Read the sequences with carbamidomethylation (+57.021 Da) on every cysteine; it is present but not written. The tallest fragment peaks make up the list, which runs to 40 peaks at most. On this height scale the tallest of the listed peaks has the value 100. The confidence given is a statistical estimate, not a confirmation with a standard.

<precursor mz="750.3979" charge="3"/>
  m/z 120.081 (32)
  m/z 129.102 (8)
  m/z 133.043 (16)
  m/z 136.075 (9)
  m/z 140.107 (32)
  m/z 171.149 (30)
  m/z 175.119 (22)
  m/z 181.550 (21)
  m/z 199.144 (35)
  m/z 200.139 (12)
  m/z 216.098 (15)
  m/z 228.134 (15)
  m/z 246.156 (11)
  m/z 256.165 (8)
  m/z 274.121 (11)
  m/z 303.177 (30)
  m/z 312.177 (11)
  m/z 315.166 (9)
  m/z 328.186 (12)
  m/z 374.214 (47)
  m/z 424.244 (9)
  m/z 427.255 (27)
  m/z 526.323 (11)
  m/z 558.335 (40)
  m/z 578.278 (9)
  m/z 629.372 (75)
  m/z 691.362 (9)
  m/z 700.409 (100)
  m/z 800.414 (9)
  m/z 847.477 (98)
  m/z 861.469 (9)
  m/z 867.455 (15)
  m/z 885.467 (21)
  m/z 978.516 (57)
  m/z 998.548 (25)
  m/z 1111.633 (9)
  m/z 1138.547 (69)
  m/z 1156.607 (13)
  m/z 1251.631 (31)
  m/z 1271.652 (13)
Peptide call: VVLDVGSGTGILCMFAAK(+56.03)AGAR
Conf.: 0.90
Also possible: none
Mods: propionylation on K18
Formula: C98H165N27O29S2
Calculated monoisotopic mass: 2248.1708 Da
Intensity explained: 83%
Bonds covered: 15 of 21
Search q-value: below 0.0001
Protein match: Protein arginine N-methyltransferase 1 (PRMT1, Q99873)
Protein positions: 91-112
Protein's organism: Homo sapiens
Fragment assignments:
m/z 120.081: immonium F
m/z 133.043: immonium C(cam)
m/z 171.149: a2
m/z 175.119: y1
m/z 199.144: b2
m/z 216.098: internal-GTG
m/z 246.156: y2
m/z 256.165: internal-AK(+56.03)
m/z 274.121: internal-LC
m/z 303.177: y3
m/z 328.186: internal-VLD
m/z 374.214: y4
m/z 424.244: y8^2
m/z 427.255: b4
m/z 526.323: b5
m/z 558.335: y5
m/z 629.372: y6
m/z 700.409: y7
m/z 847.477: y8
m/z 867.455: b10-18
m/z 885.467: b10
m/z 978.516: y9
m/z 998.548: b11
m/z 1111.633: b12
m/z 1138.547: y10
m/z 1251.631: y11

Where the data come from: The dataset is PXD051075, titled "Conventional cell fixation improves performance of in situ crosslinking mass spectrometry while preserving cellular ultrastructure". Organisms in this study: Escherichia coli and Homo sapiens. The digesting enzyme was trypsin. Instrument and fragmentation method: Orbitrap Eclipse, HCD.